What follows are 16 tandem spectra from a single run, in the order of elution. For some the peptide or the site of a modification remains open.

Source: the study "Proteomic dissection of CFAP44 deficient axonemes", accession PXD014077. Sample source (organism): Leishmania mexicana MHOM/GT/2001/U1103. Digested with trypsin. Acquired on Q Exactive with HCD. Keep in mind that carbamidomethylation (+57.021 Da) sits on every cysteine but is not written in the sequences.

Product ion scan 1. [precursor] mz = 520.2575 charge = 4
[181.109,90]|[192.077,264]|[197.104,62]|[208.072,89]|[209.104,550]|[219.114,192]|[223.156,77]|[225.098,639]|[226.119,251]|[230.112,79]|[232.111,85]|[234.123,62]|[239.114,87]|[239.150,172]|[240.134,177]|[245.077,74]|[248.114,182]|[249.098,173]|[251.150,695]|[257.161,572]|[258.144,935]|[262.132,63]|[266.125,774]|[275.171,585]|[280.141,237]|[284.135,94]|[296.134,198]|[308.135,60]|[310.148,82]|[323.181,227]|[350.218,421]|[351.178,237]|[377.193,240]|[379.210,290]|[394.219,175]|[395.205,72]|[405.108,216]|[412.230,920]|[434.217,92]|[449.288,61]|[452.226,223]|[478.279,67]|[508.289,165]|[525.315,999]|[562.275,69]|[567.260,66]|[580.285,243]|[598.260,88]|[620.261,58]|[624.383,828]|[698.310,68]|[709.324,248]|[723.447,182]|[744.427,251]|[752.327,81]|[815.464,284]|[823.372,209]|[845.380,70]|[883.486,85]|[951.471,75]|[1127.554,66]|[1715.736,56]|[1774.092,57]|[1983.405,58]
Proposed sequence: AAAHTQENKDECVVLHQK
Conf.: 98%
Fragment ions: 275.171 = y2 +QK | 412.230 = y3 +H | 525.315 = y4 +L | 624.383 = y5 +V | 723.447 = y6 +V | 883.486 = y7 +C | 1127.554 = y9 +DE | 351.178 = b4 | 452.226 = b5 +T | 580.285 = b6 +Q | 709.324 = b7 +E | 823.372 = b8 +N | 951.471 = b9 +K | 257.161 = y2-H2O | 258.144 = y2-NH3 | 394.219 = y3-H2O | 395.205 = y3-NH3 | 508.289 = y4-NH3 | 434.217 = b5-H2O | 562.275 = b6-H2O | 323.181 = a4 | 181.109 = int(AH-CO) | 209.104 = int(AH) | 223.156 = int(LH-CO) | 230.112 = int(TQ) | 239.114 = int(HT) | 245.077 = int(DE) | 251.150 = int(LH) | 266.125 = int(HQ) | 280.141 = int(AAH) | 310.148 = int(AHT) | 350.218 = int(VLH) | 379.210 = int(LHQ) | 405.108 = int(DEC) | 449.288 = int(VVLH) | 478.279 = int(VLHQ)

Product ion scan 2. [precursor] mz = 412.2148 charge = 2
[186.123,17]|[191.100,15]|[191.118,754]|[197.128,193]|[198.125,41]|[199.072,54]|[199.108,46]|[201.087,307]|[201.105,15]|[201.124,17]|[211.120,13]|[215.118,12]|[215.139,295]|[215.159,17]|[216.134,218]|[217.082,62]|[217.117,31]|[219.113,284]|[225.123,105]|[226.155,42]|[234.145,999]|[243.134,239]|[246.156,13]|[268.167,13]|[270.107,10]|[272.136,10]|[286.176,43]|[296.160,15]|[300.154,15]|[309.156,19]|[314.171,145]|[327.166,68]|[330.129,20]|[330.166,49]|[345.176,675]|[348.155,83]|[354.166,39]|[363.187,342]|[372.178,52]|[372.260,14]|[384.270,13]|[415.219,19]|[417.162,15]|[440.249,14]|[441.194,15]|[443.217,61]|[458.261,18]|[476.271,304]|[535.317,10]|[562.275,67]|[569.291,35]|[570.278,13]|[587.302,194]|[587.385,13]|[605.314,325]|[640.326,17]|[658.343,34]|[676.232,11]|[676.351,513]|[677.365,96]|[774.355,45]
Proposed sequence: FAEIESK
Conf.: 99%
Fragment ions: 234.145 = y2 +SK | 363.187 = y3 +E | 476.271 = y4 +I | 605.314 = y5 +E | 676.351 = y6 +A | 219.113 = b2 +FA | 348.155 = b3 +E | 216.134 = y2-H2O | 217.117 = y2-NH3 | 345.176 = y3-H2O | 458.261 = y4-H2O | 587.302 = y5-H2O | 658.343 = y6-H2O | 330.166 = y6-NH3++ | 191.118 = a2 | 199.072 = int(ES-H2O) | 201.087 = int(AE) | 215.139 = int(EI-CO) | 217.082 = int(ES) | 225.123 = int(EI-H2O) | 243.134 = int(EI) | 296.160 = int(AEI-H2O) | 314.171 = int(AEI) | 354.166 = int(EIE-H2O) | 372.178 = int(EIE) | 443.217 = int(AEIE)

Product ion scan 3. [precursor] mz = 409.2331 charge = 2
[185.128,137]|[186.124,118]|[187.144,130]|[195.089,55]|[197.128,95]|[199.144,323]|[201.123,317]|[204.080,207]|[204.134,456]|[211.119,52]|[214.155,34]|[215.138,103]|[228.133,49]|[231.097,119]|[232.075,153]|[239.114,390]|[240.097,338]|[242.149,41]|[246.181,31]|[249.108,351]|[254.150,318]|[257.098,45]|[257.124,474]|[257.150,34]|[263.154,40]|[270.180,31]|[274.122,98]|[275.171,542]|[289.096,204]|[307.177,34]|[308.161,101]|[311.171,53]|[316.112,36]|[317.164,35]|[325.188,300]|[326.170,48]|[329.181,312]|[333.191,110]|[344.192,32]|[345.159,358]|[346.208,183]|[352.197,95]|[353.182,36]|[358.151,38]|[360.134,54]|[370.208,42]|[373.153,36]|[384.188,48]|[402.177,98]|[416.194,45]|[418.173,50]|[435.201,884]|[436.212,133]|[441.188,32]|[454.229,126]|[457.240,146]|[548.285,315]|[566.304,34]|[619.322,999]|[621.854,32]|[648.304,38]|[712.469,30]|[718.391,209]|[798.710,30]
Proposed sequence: VVALCAGK
Conf.: 99%
Fragment ions: 204.134 = y2 +GK | 275.171 = y3 +A | 435.201 = y4 +C | 548.285 = y5 +L | 619.322 = y6 +A | 718.391 = y7 +V | 199.144 = b2 +VV | 270.180 = b3 +A | 186.124 = y2-H2O | 418.173 = y4-NH3 | 289.096 = int(CAG) | 345.159 = int(ALC) | 402.177 = int(LCAG) | 416.194 = int(ALCA)

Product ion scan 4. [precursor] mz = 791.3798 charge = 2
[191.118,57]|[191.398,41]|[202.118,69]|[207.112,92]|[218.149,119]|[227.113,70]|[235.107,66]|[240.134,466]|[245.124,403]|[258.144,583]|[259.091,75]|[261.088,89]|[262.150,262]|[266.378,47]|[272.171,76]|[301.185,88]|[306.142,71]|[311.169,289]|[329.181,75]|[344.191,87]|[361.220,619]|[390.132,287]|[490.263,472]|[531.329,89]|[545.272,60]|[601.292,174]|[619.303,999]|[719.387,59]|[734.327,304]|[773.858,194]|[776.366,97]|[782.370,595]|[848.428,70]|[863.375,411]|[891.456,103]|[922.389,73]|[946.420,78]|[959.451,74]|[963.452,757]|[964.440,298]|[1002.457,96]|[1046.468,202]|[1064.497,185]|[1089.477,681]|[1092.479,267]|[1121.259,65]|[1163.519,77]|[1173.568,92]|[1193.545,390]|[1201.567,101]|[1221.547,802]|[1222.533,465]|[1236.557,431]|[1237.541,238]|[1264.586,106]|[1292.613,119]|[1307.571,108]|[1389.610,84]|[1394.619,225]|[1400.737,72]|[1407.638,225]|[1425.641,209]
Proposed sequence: GLSAFSREDEEVSR
Conf.: 99%
Fragment ions: 262.150 = y2 +SR | 361.220 = y3 +V | 490.263 = y4 +E | 619.303 = y5 +E | 734.327 = y6 +D | 863.375 = y7 +E | 258.144 = b3 +GLS | 329.181 = b4 +A | 719.387 = b7 +FSR | 848.428 = b8 +E | 963.452 = b9 +D | 1092.479 = b10 +E | 1221.547 = b11 +E | 1407.638 = b13 +VS | 245.124 = y2-NH3 | 344.191 = y3-NH3 | 601.292 = y5-H2O | 1002.457 = y8-NH3 | 1089.477 = y9-NH3 | 1236.557 = y10-NH3 | 1307.571 = y11-NH3 | 1394.619 = y12-NH3 | 240.134 = b3-H2O | 311.169 = b4-H2O | 545.272 = b6-H2O | 946.420 = b9-NH3 | 1389.610 = b13-H2O | 301.185 = a4 | 1064.497 = a10 | 1193.545 = a11 | 782.370 = precursor-H2O++ | 207.112 = int(FS-CO) | 235.107 = int(FS) | 259.091 = int(EE) | 306.142 = int(SAF)

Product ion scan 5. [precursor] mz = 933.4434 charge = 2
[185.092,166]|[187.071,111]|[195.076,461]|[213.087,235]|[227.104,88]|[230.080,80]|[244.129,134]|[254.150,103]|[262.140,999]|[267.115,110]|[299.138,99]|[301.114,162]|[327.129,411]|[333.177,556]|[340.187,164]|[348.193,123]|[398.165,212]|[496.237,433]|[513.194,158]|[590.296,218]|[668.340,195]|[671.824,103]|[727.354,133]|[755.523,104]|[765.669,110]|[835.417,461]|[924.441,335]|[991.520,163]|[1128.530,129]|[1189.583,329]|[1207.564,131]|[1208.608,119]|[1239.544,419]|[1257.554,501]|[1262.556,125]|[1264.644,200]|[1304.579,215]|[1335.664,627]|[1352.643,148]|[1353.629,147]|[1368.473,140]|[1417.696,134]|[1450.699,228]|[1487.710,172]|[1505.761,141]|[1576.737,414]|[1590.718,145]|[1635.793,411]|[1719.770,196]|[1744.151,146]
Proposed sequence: ETGGADACLRPEIYADK
Conf.: 99%
Fragment ions: 262.140 = y2 +DK | 333.177 = y3 +A | 496.237 = y4 +Y | 835.417 = y7 +PEI | 991.520 = y8 +R | 1264.644 = y10 +CL | 1335.664 = y11 +A | 668.340 = y11++ | 1450.699 = y12 +D | 1635.793 = y15 +GGA | 1128.530 = b11 | 1257.554 = b12 +E | 1719.770 = b16 | 244.129 = y2-H2O | 213.087 = b2-H2O | 327.129 = b4-H2O | 398.165 = b5-H2O | 513.194 = b6-H2O | 1239.544 = b12-H2O | 1352.643 = b13-H2O | 1353.629 = b13-NH3 | 924.441 = precursor-H2O++ | 187.071 = int(AD) | 227.104 = int(PE) | 301.114 = int(GGAD) | 340.187 = int(PEI) | 348.193 = int(IYA)

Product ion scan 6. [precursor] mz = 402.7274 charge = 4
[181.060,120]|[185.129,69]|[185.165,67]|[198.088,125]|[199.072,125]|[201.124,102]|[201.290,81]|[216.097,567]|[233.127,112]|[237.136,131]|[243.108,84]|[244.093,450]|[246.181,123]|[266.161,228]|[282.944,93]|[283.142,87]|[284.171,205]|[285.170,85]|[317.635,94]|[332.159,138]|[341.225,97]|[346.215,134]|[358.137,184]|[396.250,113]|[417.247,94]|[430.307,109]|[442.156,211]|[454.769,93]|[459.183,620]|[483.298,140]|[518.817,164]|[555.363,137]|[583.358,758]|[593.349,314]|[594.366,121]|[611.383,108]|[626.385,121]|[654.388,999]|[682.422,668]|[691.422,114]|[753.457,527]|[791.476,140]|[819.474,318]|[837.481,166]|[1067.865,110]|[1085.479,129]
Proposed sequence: TNQDLAALRLEVHK
Conf.: 90%
Fragment ions: 284.171 = y2 +HK | 483.298 = y8++ | 518.817 = y9++ +A | 346.215 = y9+++ | 216.097 = b2 +TN | 459.183 = b4 +QD | 266.161 = y2-H2O | 198.088 = b2-H2O | 199.072 = b2-NH3 | 442.156 = b4-NH3 | 358.137 = int(NQD)

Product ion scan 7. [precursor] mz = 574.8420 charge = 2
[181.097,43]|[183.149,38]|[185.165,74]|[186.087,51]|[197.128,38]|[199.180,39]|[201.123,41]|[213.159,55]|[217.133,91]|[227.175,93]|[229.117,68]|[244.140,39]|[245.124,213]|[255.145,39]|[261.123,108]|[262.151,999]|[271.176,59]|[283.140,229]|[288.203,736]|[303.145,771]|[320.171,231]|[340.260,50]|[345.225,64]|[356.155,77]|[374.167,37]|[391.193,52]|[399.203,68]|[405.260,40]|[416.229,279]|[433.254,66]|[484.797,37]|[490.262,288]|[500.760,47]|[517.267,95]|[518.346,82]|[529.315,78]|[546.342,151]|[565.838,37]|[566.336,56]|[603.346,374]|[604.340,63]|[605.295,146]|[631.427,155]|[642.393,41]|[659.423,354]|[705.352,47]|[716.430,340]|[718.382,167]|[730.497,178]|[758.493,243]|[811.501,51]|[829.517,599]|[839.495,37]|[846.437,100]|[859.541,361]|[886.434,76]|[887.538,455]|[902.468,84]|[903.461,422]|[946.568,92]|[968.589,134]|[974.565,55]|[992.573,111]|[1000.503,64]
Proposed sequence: YRLILVESR
Conf.: 99%
Fragment ions: 262.151 = y2 +SR | 391.193 = y3 +E | 490.262 = y4 +V | 603.346 = y5 +L | 716.430 = y6 +I | 829.517 = y7 +L | 320.171 = b2 +YR | 433.254 = b3 +L | 546.342 = b4 +I | 659.423 = b5 +L | 758.493 = b6 +V | 887.538 = b7 +E | 974.565 = b8 +S | 244.140 = y2-H2O | 245.124 = y2-NH3 | 374.167 = y3-NH3 | 811.501 = y7-H2O | 968.589 = y8-NH3 | 484.797 = y8-NH3++ | 303.145 = b2-NH3 | 416.229 = b3-NH3 | 529.315 = b4-NH3 | 642.393 = b5-NH3 | 405.260 = a3 | 518.346 = a4 | 631.427 = a5 | 730.497 = a6 | 859.541 = a7 | 946.568 = a8 | 565.838 = precursor-H2O++ | 185.165 = int(LV-CO) | 199.180 = int(LI-CO) | 201.123 = int(VE-CO) | 213.159 = int(LV) | 227.175 = int(LI) | 229.117 = int(VE) | 340.260 = int(LIL)

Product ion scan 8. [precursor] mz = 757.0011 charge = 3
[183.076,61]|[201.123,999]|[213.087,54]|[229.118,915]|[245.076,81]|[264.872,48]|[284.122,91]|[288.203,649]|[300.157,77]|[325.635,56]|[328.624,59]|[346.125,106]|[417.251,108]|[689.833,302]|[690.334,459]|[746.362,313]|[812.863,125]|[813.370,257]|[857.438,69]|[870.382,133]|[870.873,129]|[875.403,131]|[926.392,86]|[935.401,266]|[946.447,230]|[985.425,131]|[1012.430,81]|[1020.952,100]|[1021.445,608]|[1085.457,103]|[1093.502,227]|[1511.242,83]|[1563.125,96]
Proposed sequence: VEATEDMDERFAEAEEELR
Conf.: 99%
Fragment ions: 288.203 = y2 +LR | 417.251 = y3 +E | 746.362 = y6 +AEE | 875.403 = y7 +E | 946.447 = y8 +A | 1093.502 = y9 +F | 689.833 = y11++ +ER | 812.863 = y13++ +MD | 870.382 = y14++ +D | 985.425 = y16++ +TE | 1020.952 = y17++ +A | 1085.457 = y18++ +E | 229.118 = b2 +VE | 300.157 = b3 +A | 926.392 = y15-NH3++ | 1012.430 = y17-NH3++ | 201.123 = a2 | 245.076 = int(ED) | 346.125 = int(TED) | 690.334 = y11++ 13C

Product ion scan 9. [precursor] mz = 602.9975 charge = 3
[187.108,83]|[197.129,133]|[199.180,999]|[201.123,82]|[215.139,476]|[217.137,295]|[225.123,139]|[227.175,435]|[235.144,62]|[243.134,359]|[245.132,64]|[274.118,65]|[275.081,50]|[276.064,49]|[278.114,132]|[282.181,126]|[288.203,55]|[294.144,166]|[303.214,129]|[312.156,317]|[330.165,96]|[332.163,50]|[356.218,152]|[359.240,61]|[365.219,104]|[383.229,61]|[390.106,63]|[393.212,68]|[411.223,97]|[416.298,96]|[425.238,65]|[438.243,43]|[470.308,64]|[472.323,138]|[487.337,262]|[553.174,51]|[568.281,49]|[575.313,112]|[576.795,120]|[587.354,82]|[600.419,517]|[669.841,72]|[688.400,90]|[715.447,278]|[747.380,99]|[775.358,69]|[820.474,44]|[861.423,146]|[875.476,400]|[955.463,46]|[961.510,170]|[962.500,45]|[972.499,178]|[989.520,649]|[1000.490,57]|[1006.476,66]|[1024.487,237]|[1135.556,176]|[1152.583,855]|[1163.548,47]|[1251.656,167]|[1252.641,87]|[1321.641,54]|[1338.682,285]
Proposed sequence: unknown

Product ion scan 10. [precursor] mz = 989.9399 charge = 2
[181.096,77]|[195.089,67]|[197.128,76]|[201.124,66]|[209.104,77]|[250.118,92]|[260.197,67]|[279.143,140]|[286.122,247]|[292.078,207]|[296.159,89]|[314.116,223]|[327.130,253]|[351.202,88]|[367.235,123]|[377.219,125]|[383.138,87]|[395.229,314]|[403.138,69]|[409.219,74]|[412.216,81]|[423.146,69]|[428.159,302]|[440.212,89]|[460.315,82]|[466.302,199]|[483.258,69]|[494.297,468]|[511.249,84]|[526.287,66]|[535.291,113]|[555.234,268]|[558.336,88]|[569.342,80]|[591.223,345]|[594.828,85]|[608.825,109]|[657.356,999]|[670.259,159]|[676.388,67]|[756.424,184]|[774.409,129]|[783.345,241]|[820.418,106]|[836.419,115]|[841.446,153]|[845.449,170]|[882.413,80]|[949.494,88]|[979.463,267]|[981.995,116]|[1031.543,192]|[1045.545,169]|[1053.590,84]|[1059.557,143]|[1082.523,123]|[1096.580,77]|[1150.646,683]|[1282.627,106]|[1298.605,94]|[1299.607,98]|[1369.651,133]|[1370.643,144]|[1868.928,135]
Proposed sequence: MCNQYDAFLCSESIIK
Conf.: 90%
Fragment ions: 260.197 = y2 +IK | 460.315 = y4 +SI | 676.388 = y6 +SE | 836.419 = y7 +C | 949.494 = y8 +L | 1096.580 = y9 +F | 1282.627 = y11 +DA | 292.078 = b2 +MC

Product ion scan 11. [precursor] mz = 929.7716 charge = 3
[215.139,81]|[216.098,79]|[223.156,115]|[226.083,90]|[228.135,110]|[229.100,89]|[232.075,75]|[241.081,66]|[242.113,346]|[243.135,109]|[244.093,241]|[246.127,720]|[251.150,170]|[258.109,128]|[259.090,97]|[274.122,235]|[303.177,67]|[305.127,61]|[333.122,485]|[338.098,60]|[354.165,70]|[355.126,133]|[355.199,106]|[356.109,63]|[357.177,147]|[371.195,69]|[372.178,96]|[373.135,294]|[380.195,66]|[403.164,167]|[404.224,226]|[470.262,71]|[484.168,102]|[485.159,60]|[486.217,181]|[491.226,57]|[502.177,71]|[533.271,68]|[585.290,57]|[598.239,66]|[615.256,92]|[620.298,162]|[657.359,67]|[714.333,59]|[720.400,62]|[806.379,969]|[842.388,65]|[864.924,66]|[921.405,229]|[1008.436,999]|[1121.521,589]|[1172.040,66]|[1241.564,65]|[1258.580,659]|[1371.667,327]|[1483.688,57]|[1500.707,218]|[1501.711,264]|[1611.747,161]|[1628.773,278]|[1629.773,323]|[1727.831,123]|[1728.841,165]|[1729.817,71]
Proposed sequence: TACLENEELVQELHISDWSETQR
Conf.: 99%
Fragment ions: 303.177 = y2 +QR | 404.224 = y3 +T | 533.271 = y4 +E | 620.298 = y5 +S | 806.379 = y6 +W | 921.405 = y7 +D | 1008.436 = y8 +S | 1121.521 = y9 +I | 1258.580 = y10 +H | 1371.667 = y11 +L | 1500.707 = y12 +E | 1628.773 = y13 +Q | 1727.831 = y14 +V | 333.122 = b3 +TAC | 1241.564 = y10-NH3 | 1483.688 = y12-NH3 | 1611.747 = y13-NH3 | 305.127 = a3 | 215.139 = int(LE-CO) | 216.098 = int(EN-CO) | 223.156 = int(LH-CO) | 226.083 = int(EN-H2O) | 228.135 = int(VQ) | 232.075 = int(AC) | 241.081 = int(EE-H2O) | 243.135 = int(LE) | 244.093 = int(EN) | 246.127 = int(CL-CO) | 251.150 = int(LH) | 258.109 = int(QE) | 259.090 = int(EE) | 274.122 = int(CL) | 354.165 = int(EEL-H2O) | 355.126 = int(ENE-H2O) | 357.177 = int(LEN) | 371.195 = int(QEL) | 372.178 = int(EEL) | 373.135 = int(ENE) | 380.195 = int(ELH) | 403.164 = int(CLE) | 470.262 = int(ELVQ) | 486.217 = int(LENE) | 502.177 = int(ENEE) | 1501.711 = y12 13C | 1629.773 = y13 13C | 1728.841 = y14 13C

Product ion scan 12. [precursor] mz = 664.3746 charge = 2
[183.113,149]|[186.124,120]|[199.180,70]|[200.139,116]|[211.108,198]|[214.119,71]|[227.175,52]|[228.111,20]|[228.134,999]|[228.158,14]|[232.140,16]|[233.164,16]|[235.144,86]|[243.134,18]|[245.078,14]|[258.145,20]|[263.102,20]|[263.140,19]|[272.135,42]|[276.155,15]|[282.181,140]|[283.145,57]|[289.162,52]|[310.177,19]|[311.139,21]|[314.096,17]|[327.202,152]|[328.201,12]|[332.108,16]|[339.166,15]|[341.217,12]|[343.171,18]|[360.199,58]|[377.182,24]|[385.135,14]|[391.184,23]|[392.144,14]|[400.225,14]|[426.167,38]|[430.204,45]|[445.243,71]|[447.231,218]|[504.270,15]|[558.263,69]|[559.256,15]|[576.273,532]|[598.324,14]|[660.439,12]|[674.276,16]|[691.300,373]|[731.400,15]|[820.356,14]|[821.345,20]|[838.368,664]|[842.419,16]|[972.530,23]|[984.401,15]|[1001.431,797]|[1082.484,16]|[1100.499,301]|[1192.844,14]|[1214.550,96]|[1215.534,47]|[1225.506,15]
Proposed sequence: ILELQNLIDEK
Conf.: 90%
Fragment ions: 276.155 = y2 +EK | 391.184 = y3 +D | 504.270 = y4 +I | 731.400 = y6 +NL | 972.530 = y8 +LQ | 227.175 = b2 +IL | 258.145 = y2-H2O | 842.419 = y7-NH3 | 199.180 = a2
Likely interfering peptide: INVYFDESAGGR (2+), giving 228.134 = b2 | 232.140 = y2 | 289.162 = y3 | 327.202 = b3 | 360.199 = y4 | 447.231 = y5 | 576.273 = y6 | 691.300 = y7 | 838.368 = y8 | 1001.431 = y9 | 1100.499 = y10 | 1214.550 = y11

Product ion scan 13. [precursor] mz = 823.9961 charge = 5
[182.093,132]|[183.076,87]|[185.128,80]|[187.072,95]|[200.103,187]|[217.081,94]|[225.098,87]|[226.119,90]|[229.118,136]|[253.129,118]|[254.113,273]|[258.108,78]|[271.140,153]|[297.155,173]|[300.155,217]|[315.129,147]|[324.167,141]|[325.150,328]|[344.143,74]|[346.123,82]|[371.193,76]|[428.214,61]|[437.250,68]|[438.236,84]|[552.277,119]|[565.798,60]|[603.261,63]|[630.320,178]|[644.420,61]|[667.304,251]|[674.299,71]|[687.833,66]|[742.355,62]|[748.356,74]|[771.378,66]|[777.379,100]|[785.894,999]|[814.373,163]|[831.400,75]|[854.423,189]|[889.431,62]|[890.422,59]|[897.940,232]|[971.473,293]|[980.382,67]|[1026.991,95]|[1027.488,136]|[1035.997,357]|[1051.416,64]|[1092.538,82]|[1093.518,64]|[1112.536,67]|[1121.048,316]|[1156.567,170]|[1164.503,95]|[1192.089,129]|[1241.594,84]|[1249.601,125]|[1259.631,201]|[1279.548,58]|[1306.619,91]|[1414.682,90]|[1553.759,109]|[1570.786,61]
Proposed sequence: QAAALDDFKESEEALDAAGIEFSHPVDENNEEVLTRR
Conf.: 90%
Fragment ions: 644.420 = y5 | 565.798 = y9++ | 1259.631 = y10 +E | 630.320 = y10++ | 687.833 = y11++ +D | 1570.786 = y13 +PV | 785.894 = y13++ | 854.423 = y14++ +H | 897.940 = y15++ +S | 971.473 = y16++ +F | 1035.997 = y17++ +E | 1092.538 = y18++ +I | 1121.048 = y19++ +G | 1156.567 = y20++ +A | 771.378 = y20+++ | 1192.089 = y21++ +A | 1249.601 = y22++ +D | 200.103 = b2 +QA | 271.140 = b3 +A | 1553.759 = y13-NH3 | 777.379 = y13-NH3++ | 889.431 = y15-NH3++ | 1026.991 = y17-H2O++ | 1027.488 = y17-NH3++ | 1112.536 = y19-NH3++ | 182.093 = b2-H2O | 183.076 = b2-NH3 | 253.129 = b3-H2O | 254.113 = b3-NH3 | 324.167 = b4-H2O | 325.150 = b4-NH3 | 437.250 = b5-H2O | 438.236 = b5-NH3 | 552.277 = b6-H2O | 667.304 = b7-H2O | 814.373 = b8-H2O | 185.128 = int(AL) | 187.072 = int(DA) | 217.081 = int(ES) | 225.098 = int(SH) | 229.118 = int(LD) | 258.108 = int(DAA) | 300.155 = int(ALD) | 315.129 = int(DAAG) | 344.143 = int(LDD) | 346.123 = int(ESE) | 371.193 = int(AALD)

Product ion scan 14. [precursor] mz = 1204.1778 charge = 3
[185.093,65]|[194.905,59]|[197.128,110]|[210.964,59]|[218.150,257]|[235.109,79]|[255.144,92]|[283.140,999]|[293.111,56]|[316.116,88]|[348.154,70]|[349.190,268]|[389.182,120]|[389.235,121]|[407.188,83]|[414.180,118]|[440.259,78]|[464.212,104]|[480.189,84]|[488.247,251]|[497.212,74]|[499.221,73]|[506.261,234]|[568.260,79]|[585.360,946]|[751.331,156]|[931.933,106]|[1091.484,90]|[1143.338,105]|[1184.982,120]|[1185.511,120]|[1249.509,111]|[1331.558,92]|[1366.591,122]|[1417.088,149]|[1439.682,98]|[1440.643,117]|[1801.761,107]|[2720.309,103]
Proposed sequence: TTYPGQMTAYEFTEFCEDNRSSLMSAEDMAK
Conf.: 60%
Fragment ions: 218.150 = y2 +AK | 349.190 = y3 +M | 464.212 = y4 +D | 751.331 = y7 +SAE | 1439.682 = y13 | 185.093 = b2-H2O | 348.154 = b3-H2O

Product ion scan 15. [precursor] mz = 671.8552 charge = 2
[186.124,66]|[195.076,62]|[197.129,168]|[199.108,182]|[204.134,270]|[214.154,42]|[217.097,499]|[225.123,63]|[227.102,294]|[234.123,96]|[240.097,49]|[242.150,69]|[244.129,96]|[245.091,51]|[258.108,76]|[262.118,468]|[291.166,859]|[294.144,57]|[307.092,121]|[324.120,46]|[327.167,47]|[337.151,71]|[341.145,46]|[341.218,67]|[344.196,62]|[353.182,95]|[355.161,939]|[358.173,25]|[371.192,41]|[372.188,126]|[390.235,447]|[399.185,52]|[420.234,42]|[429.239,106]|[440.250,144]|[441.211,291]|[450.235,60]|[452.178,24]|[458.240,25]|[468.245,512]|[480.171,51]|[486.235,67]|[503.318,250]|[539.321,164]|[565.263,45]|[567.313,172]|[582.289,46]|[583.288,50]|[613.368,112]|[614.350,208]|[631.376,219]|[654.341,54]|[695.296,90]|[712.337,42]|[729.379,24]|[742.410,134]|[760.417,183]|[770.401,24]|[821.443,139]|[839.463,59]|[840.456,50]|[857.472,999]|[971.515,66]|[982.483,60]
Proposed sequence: [Gln->pyro-Glu]-QLFNPEQLVSGK
Conf.: 99%
Fragment ions: 204.134 = y2 +GK | 291.166 = y3 +S | 390.235 = y4 +V | 503.318 = y5 +L | 631.376 = y6 +Q | 760.417 = y7 +E | 857.472 = y8 +P | 429.239 = y8++ | 971.515 = y9 +N | 225.123 = b2 +[Gln->pyro-Glu]-QL | 372.188 = b3 +F | 486.235 = b4 +N | 583.288 = b5 +P | 186.124 = y2-H2O | 613.368 = y6-H2O | 614.350 = y6-NH3 | 742.410 = y7-H2O | 839.463 = y8-H2O | 420.234 = y8-H2O++ | 355.161 = b3-NH3 | 197.129 = a2 | 344.196 = a3 | 458.240 = a4 | 199.108 = int(PE-CO) | 214.154 = int(QL-CO) | 227.102 = int(PE) | 234.123 = int(FN-CO) | 240.097 = int(EQ-H2O) | 242.150 = int(QL) | 244.129 = int(VSG) | 258.108 = int(EQ) | 262.118 = int(FN) | 341.145 = int(NPE) | 341.218 = int(QLV) | 353.182 = int(EQL-H2O) | 371.192 = int(EQL) | 468.245 = int(PEQL) | 567.313 = int(PEQLV) | 654.341 = int(PEQLVS)

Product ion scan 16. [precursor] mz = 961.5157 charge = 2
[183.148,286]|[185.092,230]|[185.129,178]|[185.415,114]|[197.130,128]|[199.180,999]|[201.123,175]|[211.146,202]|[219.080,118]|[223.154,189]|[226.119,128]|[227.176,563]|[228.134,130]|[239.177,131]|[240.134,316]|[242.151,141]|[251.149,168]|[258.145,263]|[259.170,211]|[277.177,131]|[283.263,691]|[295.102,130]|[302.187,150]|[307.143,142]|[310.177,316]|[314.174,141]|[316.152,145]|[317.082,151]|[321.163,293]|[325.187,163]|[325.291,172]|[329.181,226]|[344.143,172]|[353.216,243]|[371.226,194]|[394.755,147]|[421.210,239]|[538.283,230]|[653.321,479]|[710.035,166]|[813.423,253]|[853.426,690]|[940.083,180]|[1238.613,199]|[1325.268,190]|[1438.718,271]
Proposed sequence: IIGSLAEGSQLTVDVEYK
Conf.: 90%
Fragment ions: 310.177 = y2 +YK | 538.283 = y4 +VE | 653.321 = y5 +D | 853.426 = y7 +TV | 1238.613 = y11 | 1438.718 = y13 +AE | 227.176 = b2 +II | 371.226 = b4 +GS | 421.210 = y3-H2O | 353.216 = b4-H2O | 199.180 = a2 | 240.134 = int(IGS-H2O) | 258.145 = int(IGS) | 316.152 = int(TVD) | 329.181 = int(SQL) | 344.143 = int(DVE)